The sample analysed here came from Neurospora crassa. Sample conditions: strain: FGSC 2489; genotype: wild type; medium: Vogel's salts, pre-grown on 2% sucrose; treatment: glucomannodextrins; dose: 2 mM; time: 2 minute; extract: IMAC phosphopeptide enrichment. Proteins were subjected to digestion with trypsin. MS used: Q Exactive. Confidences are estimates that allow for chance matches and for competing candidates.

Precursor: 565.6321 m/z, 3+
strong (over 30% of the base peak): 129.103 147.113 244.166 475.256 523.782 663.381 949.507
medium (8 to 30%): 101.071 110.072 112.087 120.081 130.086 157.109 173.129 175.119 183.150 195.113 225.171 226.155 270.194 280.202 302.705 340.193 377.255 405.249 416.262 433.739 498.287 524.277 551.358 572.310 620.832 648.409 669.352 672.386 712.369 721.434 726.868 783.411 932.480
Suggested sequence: RIPMPRDT[Phospho]PPPIPK, very strong
Calculated mass: 1693.8739 Da | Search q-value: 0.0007 | Source protein: Wbp11/ELF5/Saf1 N-terminal domain-containing protein (NCU09070, Q7SFS9) | Residues: 125-138 | Protein's organism: Neurospora crassa | Measured neutral mass: 1693.874 Da | Stretches of unproven order: R1-I2, P3-M4, P5-D7, P10-I12
Peak identities:
- 244.166: y_2
- 475.256: b_8-H3PO4++
- 129.103: y_1-H2O
- 147.113: y_1
- 949.507: b_8-H3PO4
- 523.782: b_9-H3PO4++
- 226.155: y_2-H2O
- 175.119: b_3-H2O++
- 130.086: y_1-NH3
- 433.739: b_7++
- 405.249: PPPI internal
- 195.113: PP internal
- 620.832: b_11-H3PO4++
- 551.358: y_5
- 498.287: b_4
- 648.409: y_6
- 572.310: b_10-H3PO4++
- 112.087: immonium R-NH3
- 270.194: b_2